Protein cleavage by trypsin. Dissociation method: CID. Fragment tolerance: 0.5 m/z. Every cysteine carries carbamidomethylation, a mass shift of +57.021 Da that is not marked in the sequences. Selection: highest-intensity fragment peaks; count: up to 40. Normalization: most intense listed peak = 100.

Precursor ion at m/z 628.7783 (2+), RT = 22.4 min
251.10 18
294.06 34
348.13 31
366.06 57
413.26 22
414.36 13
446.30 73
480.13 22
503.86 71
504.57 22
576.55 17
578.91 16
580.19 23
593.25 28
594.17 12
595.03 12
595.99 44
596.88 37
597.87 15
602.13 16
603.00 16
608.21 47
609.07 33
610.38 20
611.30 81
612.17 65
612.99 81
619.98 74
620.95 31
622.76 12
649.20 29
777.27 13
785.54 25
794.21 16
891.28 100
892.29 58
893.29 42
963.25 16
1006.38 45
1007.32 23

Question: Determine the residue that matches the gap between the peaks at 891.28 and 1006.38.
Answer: The distance between the peaks is 115.10, which fits the residue mass of aspartate (D), 115.03.

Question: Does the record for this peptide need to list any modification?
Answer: Yes, it has oxidation on M10.

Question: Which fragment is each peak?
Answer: 294.06 y2, 480.13 y4, 608.21 y5, 794.21 y7, 891.28 y8, 446.30 y8 2+, 1006.38 y9, 503.86 y9 2+, 251.10 b2, 366.06 b3, 649.20 b6, 777.27 b7, 963.25 b9, 348.13 b3-H2O, 619.98 p-H2O 2+, 892.29 y8 M+1, 1007.32 y9 M+1

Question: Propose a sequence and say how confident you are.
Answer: YSDPSVQADM(+15.99)K
ID confidence: confident

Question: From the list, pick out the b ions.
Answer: b2, b3, b6, b7 and b9.